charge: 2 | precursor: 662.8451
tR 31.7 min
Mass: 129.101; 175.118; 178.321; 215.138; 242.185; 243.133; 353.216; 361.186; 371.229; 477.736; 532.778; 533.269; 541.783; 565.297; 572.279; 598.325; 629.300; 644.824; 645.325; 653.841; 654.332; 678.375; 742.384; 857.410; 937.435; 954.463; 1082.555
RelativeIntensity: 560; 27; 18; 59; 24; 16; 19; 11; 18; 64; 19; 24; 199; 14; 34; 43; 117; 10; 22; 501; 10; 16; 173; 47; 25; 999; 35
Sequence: ELKPDLGPNGER
Certainty: 99%
Close rivals: none close
Modifications: none
Calculated mass: 1323.6783 Da
Intensity explained: 80%
Cleavages seen: 9 of 11
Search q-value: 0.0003
Source protein: Imidazole glycerol phosphate synthase hisHF (FGENESH: predicted gene_1.639, A0A0K3C7J2)
Organism: Rhodotorula toruloides
Precursor neutral mass: 1323.676 Da
Ions assigned: y1+ = 175.118 | y3+ = 361.186 | y5+ = 572.279 | y6+ = 629.300 | y7+ = 742.384 | y8+ = 857.410 | y9+ = 954.463 | y9++ = 477.736 | y10+ = 1082.555 | y10++ = 541.783 | y11++ = 598.325 | b2+ = 243.133 | b3+ = 371.229 | y9-NH3+ = 937.435 | y10-H2O++ = 532.778 | y10-NH3++ = 533.269 | b3-H2O+ = 353.216 | b5-H2O+ = 565.297 | b6-H2O+ = 678.375 | a2+ = 215.138 | parent-H2O++ = 653.841 | parent-NH3++ = 654.332 | int(LK) = 242.185

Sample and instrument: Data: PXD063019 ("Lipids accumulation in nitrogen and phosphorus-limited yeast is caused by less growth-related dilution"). Species listed for the study: Yarrowia lipolytica and Rhodotorula toruloides. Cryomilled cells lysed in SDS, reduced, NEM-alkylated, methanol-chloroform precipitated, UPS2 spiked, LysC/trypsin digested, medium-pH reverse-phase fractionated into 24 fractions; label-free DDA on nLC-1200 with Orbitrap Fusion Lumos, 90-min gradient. Sample details: strain: IFO0880; material: cells; method: label-free data-dependent acquisition, Orbitrap Fusion Lumos. Digestion enzyme: trypsin. Fragment ions were generated by HCD.